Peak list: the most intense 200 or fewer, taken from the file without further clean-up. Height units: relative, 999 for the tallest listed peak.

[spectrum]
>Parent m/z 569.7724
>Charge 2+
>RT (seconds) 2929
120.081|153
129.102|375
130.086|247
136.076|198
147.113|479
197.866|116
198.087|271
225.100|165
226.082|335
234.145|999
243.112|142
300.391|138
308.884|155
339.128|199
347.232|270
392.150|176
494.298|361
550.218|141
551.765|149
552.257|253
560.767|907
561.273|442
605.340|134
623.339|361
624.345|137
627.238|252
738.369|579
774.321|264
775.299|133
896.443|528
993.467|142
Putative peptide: QNGTDEFLSK 0.99
Modified residues: none; Formula: C48H75N13O19; Error: +0.0 ppm; Explained intensity: 80%; Bond coverage: 7 of 9; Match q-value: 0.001; Protein: T-complex protein 1 subunit theta (BV898_00941, A0A1W0XCP4); Location: 172-181; Species: Hypsibius exemplaris; Neutral mass: 1137.530 Da; Order not fixed by the main ion series: Q1-N2, G3-T4
Fragment annotation: 147.113: y1, 234.145: y2, 347.232: y3, 494.298: y4, 623.339: y5, 738.369: y6, 896.443: y8, 243.112: b2, 129.102: y1-H2O, 130.086: y1-NH3, 605.340: y5-H2O, 993.467: y9-NH3, 225.100: b2-H2O, 226.082: b2-NH3, 627.238: b6-H2O, 774.321: b7-H2O, 775.299: b7-NH3, 560.767: parent-H2O^2, 120.081: F immonium, 561.273: parent-H2O^2 M+1, 624.345: y5 M+1

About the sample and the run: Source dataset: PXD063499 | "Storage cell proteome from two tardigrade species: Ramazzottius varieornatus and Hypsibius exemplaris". Organisms in this study: Ramazzottius varieornatus and Hypsibius exemplaris. Proteins were digested with trypsin. The fragmentation method was HCD, and the measurements were made on Orbitrap Exploris 480.